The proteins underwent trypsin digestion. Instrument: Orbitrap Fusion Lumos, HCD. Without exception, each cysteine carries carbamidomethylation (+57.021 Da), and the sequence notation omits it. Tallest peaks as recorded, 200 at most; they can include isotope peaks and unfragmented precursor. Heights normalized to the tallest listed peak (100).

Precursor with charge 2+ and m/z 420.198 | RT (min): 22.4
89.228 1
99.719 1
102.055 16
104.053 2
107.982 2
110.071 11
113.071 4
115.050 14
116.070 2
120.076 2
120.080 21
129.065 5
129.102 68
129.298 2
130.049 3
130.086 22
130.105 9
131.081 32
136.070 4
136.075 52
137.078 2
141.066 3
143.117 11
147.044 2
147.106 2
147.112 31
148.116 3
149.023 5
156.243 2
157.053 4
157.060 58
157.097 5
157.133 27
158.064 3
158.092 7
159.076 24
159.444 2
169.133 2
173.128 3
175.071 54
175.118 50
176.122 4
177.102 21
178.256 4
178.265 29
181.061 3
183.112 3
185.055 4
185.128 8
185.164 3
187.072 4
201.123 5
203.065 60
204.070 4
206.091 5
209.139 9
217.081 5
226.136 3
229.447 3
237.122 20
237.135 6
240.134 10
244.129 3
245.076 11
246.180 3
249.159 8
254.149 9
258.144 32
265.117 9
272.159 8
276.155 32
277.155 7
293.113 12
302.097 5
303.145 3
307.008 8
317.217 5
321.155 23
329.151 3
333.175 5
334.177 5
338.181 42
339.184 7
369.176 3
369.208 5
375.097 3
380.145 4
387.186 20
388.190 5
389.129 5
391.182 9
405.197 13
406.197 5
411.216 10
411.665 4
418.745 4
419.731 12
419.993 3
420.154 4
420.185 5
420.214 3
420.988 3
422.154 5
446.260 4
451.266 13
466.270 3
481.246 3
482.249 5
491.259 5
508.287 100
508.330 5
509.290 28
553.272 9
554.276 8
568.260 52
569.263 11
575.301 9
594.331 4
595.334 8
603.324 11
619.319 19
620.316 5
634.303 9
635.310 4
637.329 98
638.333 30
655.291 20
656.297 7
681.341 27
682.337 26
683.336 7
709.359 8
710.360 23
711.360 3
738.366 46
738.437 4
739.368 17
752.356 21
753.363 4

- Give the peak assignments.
  175.118 y1 +R, 338.181 y2 +Y, 451.266 y3 +I, 508.287 y4 +G, 637.329 y5 +E, 752.356 y6 +D, 203.065 b2 +SD, 389.129 b4 +EG, 158.092 y1-NH3, 321.155 y2-NH3, 491.259 y4-NH3, 619.319 y5-H2O, 185.055 b2-H2O, 175.071 a2, 302.097 int. DEG, 334.177 int. GIY, 102.055 imm. E, 136.075 imm. Y, 137.078 imm. Y isotope, 176.122 y1 isotope, 204.070 b2 isotope, 339.184 y2 isotope, 509.290 y4 isotope, 638.333 y5 isotope, 753.363 y6 isotope

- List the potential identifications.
  SDEGIYR, 0.99
Probable co-eluting peptide: TGLYEEK (2+), giving 147.112 y1, 159.076 b2, 272.159 b3, 276.155 y2, 405.197 y3, 568.260 y4, 681.341 y5, 738.366 y6